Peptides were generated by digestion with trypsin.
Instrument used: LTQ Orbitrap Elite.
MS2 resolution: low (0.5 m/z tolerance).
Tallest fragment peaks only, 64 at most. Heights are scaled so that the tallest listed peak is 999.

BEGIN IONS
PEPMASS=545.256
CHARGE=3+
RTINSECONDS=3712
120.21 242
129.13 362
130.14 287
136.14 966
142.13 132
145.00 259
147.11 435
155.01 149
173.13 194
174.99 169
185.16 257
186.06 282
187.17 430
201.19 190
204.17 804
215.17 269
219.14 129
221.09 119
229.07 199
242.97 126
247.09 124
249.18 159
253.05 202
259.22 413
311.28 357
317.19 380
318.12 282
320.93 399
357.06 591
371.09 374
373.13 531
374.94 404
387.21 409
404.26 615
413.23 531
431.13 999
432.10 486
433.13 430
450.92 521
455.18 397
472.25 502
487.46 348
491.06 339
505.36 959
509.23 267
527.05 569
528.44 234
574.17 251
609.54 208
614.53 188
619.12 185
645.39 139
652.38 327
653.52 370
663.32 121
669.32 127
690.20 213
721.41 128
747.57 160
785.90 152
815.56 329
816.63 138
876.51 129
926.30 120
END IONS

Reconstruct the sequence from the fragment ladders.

The neutral mass is 1632.746 Da for the 3+ precursor at m/z 545.256.

y ladder, starting at 19.018 for water plus a proton, read from the C-terminus:
y1 147.11: +128.09 = K/Q
y2 204.17: +57.06 = G
y3 317.19: +113.02 = L/I
y4 404.26: +87.07 = S
y5 505.36: +101.10 = T
y6 652.38: +147.02 = F
y7 815.56: +163.18 = Y
From the final y ion to the whole peptide (MH+): 818.19 = residues not identified by this step

Beginning at a proton (1.007), read the b ions from the N-terminus:
b2 145.00: +143.99 = a gap that could be G + S
b3 259.22: +114.22 = N
b4 373.13: +113.91 = N
b5 472.25: +99.12 = V
b6 619.12: +146.87 = possibly F, or M(+15.99)
b7 690.20: +71.08 = A

The complement of y 815.56 lies 129.00 from b 690.20: E

Partial sequence: [143.99]NNV[146.87]AEYFTSLG(K/Q). Read L as L or I.

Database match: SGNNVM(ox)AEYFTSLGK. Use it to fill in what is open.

SG accounts for the 143.99 gap (calc. 144.053).
M(ox) accounts for the 146.87 gap (calc. 147.035).
Its calculated mass is 1632.745 Da, and the precursor gives 1632.746.

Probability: 99%
Ions assigned: 136.14 imm(Y); 505.36 y5; 204.17 y2; 404.26 y4; 373.13 b4; 472.25 b5; 147.11 y1; 259.22 b3; 317.19 y3; 129.13 y1-H2O; 815.56 y7; 652.38 y6; 145.00 b2; 120.21 imm(F); 690.20 b7; 619.12 b6; 816.63 y7 13C